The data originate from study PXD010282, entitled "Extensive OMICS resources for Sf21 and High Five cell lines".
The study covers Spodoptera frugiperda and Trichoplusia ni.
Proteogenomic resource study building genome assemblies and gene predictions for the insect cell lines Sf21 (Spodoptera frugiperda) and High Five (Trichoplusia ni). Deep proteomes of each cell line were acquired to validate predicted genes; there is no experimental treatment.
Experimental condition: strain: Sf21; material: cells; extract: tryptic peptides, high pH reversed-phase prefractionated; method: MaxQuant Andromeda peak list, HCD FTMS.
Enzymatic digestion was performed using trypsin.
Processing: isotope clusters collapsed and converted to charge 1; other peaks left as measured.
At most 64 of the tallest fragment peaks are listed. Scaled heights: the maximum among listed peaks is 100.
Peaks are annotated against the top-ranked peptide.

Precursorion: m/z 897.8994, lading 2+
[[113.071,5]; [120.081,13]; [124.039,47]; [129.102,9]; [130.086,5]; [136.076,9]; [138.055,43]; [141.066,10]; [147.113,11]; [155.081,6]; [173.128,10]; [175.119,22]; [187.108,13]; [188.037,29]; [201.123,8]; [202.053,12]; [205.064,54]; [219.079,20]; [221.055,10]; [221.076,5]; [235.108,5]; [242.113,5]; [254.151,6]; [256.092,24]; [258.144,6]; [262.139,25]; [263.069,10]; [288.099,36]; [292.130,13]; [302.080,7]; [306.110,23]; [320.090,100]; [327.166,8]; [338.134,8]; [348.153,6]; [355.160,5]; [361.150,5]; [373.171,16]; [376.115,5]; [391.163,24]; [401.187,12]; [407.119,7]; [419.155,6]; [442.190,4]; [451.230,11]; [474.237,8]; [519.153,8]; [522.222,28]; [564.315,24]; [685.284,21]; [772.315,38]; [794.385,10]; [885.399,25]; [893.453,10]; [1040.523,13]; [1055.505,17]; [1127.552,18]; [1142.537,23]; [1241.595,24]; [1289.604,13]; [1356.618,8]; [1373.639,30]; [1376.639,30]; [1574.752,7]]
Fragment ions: 147.11 y1, 262.14 y2, 522.22 y4, 685.28 y5, 772.32 y6, 885.40 y7, 1055.51 y9, 1142.54 y10, 1289.60 y11, 1376.64 y12, 205.06 b2, 320.09 b3, 419.16 b4, 129.10 y1-H2O, 130.09 y1-NH3, 373.17 y3-H2O, 141.07 b2-CH4SO, 256.09 b3-CH4SO, 302.08 b3-H2O, 355.16 b4-CH4SO, 442.19 b5-CH4SO, 391.16 a4, 173.13 internal LS-CO, 187.11 internal VS, 201.12 internal LS, 235.11 internal SF, 258.14 internal SGI, 263.07 internal M(+15.99)D, 292.13 internal FSG, 376.12 internal MED, 120.08 imm(F), 136.08 imm(Y)
Top hit: GM(+15.99)DVSFSGILSYMEDK
Estimated probability: 99%
Modifications: oxidation on M2
Chemical formula: C77H119N17O28S2
Calculated mass: 1793.7852 Da
Matched intensity: 55%
Cleavages seen: 12 of 15
Neutral mass: 1793.784 Da
Order not shown by the fragments: G1-M2, G8-I9, M13-E14